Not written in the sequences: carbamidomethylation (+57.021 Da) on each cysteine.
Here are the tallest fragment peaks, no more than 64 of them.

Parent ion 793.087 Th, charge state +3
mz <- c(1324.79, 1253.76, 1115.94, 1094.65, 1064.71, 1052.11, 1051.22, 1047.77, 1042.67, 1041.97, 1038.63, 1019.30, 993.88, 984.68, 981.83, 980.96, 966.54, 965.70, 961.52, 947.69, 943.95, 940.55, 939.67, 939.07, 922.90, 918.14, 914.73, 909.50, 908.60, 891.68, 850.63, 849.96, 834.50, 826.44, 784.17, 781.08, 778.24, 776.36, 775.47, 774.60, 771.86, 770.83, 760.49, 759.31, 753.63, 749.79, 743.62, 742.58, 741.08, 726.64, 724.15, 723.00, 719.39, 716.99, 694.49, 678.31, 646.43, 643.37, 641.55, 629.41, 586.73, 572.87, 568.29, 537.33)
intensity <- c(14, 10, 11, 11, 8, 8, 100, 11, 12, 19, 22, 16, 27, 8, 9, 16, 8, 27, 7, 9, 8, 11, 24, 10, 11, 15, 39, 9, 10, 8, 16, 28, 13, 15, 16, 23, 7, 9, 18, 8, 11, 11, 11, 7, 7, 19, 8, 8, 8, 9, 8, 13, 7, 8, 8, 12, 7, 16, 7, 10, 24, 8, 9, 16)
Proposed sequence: FEDGTEVTPALLVESGVVK[Label:13C(6)15N(2)]NEK[Label:13C(6)15N(2)]
Certainty: low
Ion assignments: {"b14-H2O++": 742.58, "b7": 778.24, "y16++": 849.96, "y17++": 914.73, "y19-H2O++": 984.68, "y19++": 993.88, "b20++": 1047.77, "y20++": 1051.22, "y21++": 1115.94}

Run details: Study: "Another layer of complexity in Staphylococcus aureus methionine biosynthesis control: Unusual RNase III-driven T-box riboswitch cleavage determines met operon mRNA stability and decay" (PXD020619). Species of origin: Staphylococcus aureus subsp. aureus str. Newman. Proteolysis: trypsin. Note that fragmentation was by CID. Fragment m/z values are accurate only to about 0.5.